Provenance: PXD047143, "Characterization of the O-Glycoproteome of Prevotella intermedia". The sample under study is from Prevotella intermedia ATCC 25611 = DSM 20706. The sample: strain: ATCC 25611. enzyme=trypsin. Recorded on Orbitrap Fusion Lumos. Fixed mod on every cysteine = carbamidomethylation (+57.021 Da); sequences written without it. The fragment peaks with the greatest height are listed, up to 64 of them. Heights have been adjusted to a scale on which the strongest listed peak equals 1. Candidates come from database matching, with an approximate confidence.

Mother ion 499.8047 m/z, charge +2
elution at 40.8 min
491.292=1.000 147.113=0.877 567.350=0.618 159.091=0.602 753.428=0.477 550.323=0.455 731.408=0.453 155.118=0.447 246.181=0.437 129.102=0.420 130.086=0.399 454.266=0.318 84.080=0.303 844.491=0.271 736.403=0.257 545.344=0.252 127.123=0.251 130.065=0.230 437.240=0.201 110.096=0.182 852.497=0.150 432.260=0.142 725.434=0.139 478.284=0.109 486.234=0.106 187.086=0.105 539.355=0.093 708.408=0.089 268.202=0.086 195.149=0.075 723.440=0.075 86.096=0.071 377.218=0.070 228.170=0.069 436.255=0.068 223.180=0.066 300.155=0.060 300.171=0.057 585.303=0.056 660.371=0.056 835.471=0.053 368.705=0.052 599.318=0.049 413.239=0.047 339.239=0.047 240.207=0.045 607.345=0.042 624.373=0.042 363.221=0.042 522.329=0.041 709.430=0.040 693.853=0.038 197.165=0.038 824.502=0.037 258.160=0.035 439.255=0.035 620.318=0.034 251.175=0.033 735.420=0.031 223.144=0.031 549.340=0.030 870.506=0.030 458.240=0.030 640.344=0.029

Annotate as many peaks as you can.
147.113 [y1], 246.181 [y2], 432.260 [y3], 545.344 [y4], 660.371 [y5], 731.408 [y6], 844.491 [y7], 155.118 [b1], 268.202 [b2], 339.239 [b3], 454.266 [b4], 567.350 [b5], 753.428 [b6], 377.218 [b6²⁺], 852.497 [b7], 129.102 [y1-H2O], 130.086 [y1-NH3], 228.170 [y2-H2O], 251.175 [b2-NH3], 436.255 [b4-H2O], 437.240 [b4-NH3], 549.340 [b5-H2O], 550.323 [b5-NH3], 735.420 [b6-H2O], 736.403 [b6-NH3], 368.705 [b6-NH3²⁺], 835.471 [b7-NH3], 127.123 [a1], 240.207 [a2], 539.355 [a5], 725.434 [a6], 824.502 [a7], 491.292 [precursor-NH3²⁺], 300.155 [int. LAD], 300.171 [int. IW], 413.239 [int. LADI], 486.234 [int. ADIW], 84.080 [immonium K-NH3], 86.096 [immonium L/I], 159.091 [immonium W]

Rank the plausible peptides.
[Delta:H(2)C(2)]-KLADIWVK (confidence 90%)

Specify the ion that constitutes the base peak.
Peak m/z 491.292 -> precursor-NH3²⁺: the whole peptide after loss of ammonia.

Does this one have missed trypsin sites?
1 found, after K1.